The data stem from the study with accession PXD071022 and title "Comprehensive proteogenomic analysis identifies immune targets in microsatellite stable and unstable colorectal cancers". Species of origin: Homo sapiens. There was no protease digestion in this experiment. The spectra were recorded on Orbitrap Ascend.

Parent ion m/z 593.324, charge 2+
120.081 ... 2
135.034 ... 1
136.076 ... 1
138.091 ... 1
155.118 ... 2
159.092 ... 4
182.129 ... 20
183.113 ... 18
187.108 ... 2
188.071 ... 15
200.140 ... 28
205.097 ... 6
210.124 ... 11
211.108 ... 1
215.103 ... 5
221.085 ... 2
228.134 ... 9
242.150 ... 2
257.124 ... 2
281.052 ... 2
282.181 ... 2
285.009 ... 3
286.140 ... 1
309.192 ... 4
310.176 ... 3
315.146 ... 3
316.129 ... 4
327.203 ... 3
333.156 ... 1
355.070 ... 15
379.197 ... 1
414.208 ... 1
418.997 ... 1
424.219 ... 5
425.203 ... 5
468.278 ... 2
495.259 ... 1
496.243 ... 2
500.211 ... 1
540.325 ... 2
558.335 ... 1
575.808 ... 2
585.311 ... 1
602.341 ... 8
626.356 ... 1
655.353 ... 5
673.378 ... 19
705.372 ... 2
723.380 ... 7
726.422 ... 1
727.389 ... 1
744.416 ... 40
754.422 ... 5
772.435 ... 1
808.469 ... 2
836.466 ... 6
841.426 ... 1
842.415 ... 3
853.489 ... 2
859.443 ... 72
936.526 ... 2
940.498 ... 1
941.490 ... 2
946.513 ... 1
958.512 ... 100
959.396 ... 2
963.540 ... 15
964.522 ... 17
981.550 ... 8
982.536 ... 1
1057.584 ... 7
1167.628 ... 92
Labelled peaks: {"205.10": "y1", "333.16": "y2", "602.34": "y4", "673.38": "y5", "744.42": "y6", "859.44": "y7", "958.51": "y8", "1057.58": "y9", "228.13": "b2", "327.20": "b3", "853.49": "b8", "981.55": "b9", "315.15": "y2-H2O", "316.13": "y2-NH3", "585.31": "y4-NH3", "727.39": "y6-NH3", "841.43": "y7-H2O", "842.42": "y7-NH3", "940.50": "y8-H2O", "941.49": "y8-NH3", "210.12": "b2-H2O", "211.11": "b2-NH3", "309.19": "b3-H2O", "310.18": "b3-NH3", "424.22": "b4-H2O", "425.20": "b4-NH3", "495.26": "b5-H2O", "496.24": "b5-NH3", "723.38": "b7-NH3", "836.47": "b8-NH3", "963.54": "b9-H2O", "964.52": "b9-NH3", "200.14": "a2", "187.11": "int(VD-CO)", "215.10": "int(VD)", "242.15": "int(LQ)", "286.14": "int(VDA)", "414.21": "int(DAAR)", "159.09": "imm(W)"}
Peptide candidates:
1. QVVDAARLQW [firm, 99%]
Modified residues: none; Monoisotopic mass: 1184.6302 Da